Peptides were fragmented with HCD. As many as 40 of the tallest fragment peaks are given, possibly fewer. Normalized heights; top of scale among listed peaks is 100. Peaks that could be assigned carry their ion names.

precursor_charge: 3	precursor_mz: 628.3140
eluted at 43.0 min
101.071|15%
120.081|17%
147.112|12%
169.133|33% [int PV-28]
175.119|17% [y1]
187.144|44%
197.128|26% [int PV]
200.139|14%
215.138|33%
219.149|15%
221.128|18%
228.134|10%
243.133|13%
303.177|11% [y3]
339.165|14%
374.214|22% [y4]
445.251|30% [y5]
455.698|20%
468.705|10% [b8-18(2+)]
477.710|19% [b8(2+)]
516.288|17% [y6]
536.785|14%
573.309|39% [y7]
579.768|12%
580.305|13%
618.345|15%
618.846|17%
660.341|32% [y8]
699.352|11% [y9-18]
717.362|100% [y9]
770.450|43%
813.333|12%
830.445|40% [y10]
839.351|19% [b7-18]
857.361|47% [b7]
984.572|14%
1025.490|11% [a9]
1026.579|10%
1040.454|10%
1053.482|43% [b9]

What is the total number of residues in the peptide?
Residue count: 19.

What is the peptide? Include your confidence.
1. DEEREPTPVLGSGAAAAGR [99%]

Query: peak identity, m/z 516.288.
At m/z 516.288: y6, corresponding to the last 6 residues (AAAAGR), charge 1+.

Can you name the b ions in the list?
b7, b8 and b9.